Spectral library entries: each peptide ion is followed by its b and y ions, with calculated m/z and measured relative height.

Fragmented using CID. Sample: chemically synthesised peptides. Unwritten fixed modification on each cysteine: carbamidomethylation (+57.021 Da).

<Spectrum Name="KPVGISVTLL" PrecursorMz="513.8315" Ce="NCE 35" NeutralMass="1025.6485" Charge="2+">
<m_z>226.155 245.186 325.223 341.218 346.234 382.245 391.742 445.302 448.284 495.329 532.334 582.361 681.429 702.440 782.477 801.508 895.561</m_z>
<intensity>5.0 33.0 12.0 1.0 18.0 13.0 14.0 4.0 97.0 100.0 24.0 7.0 43.0 5.0 95.0 6.0 92.0</intensity>
<label>"b2" "y2" "b3" "b7++" "y3" "b4" "b8++" "y4" "b9++" "b5" "y5" "b6" "b7" "y7" "b8" "y8" "b9"</label>
</Spectrum>

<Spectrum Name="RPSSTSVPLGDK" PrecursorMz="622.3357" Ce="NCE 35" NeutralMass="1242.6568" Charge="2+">
<m_z>254.161 262.140 319.161 406.717 432.245 529.273 616.305 628.366 715.373 812.426 816.446 925.510 982.532 990.510 1087.563 1097.559</m_z>
<intensity>3.0 5.0 19.0 2.0 4.0 87.0 4.0 1.0 100.0 2.0 2.0 23.0 12.0 4.0 9.0 24.0</intensity>
<label>"b2" "y2" "y3" "b8++" "y4" "b5" "b6" "y6" "b7" "b8" "y8" "b9" "b10" "y10" "y11" "b11"</label>
</Spectrum>

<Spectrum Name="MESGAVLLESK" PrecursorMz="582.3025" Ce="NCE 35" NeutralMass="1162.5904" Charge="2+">
<m_z>234.145 261.090 344.716 348.122 363.187 405.144 476.181 516.782 575.249 589.356 688.333 759.461 801.417 816.483 903.515 930.460 1017.492 1032.557</m_z>
<intensity>7.0 30.0 6.0 6.0 8.0 1.0 20.0 1.0 4.0 18.0 27.0 5.0 7.0 14.0 100.0 7.0 2.0 11.0</intensity>
<label>"y2" "b2" "y6++" "b3" "y3" "b4" "b5" "y10++" "b6" "y5" "b7" "y7" "b8" "y8" "y9" "b9" "b10" "y10"</label>
</Spectrum>

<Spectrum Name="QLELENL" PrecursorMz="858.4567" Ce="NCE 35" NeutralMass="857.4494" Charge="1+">
<m_z>242.150 246.145 371.193 375.187 484.277 488.271 613.319 617.314 727.362 730.398</m_z>
<intensity>2.0 2.0 32.0 6.0 30.0 21.0 91.0 24.0 100.0 5.0</intensity>
<label>"b2" "y2" "b3" "y3" "b4" "y4" "b5" "y5" "b6" "y6"</label>
</Spectrum>